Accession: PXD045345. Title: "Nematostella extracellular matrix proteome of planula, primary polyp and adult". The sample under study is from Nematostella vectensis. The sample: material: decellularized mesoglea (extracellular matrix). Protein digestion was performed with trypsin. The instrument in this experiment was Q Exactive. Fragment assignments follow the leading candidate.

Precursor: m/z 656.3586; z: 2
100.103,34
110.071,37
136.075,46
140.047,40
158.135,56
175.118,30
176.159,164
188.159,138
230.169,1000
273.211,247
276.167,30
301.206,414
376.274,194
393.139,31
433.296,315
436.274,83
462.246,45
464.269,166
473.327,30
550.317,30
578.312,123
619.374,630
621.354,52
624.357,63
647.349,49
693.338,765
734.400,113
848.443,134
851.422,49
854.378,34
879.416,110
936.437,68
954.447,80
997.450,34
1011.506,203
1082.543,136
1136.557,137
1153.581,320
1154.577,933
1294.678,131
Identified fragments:
136.075  immonium Y
230.169  intact tag
273.211  a1
301.206  b1
376.274  y1
393.139  internal-YND
433.296  y2
436.274  a2
464.269  b2
550.317  a3
578.312  b3
619.374  y3
647.349  precursor-H2O^2
693.338  b4
734.400  y4
848.443  y5
851.422  a5
879.416  b5
936.437  b6
1011.506  y6
Possible identities:
  (+229.16)-AYNDWGK(+229.16)	99%
Theoretical neutral mass: 1310.7025 Da; Explained intensity: 65%; Bond coverage: 6 of 6; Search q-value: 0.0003; Source protein: Uncharacterized protein (NEMVEDRAFT_v1g243995, A7SAL8); Position in protein: 127-133; Precursor neutral mass: 1310.703 Da; Residues whose order the peaks leave open: none